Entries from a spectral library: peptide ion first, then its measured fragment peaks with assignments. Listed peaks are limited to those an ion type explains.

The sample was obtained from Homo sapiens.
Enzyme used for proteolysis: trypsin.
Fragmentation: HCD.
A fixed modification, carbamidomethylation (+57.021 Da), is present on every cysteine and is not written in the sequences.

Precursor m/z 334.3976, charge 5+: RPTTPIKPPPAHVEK
102.055/16 immonium E
110.071/18 immonium H
112.087/8 immonium R-17
129.102/100 y1-18
130.086/15 y1-17
147.113/17 y1
195.113/12 y5^3
237.135/5 b2-17
254.161/28 b2
337.197/28 b3-18
340.690/9 y6^2
355.208/14 b3
375.228/5 y3
389.214/17 y7^2
404.907/12 y11^3
437.742/23 y8^2
501.789/5 y9^2
512.281/5 y4
583.322/5 y5
680.370/16 y6
777.425/13 y7
874.473/7 y8
Confidence: high, 99%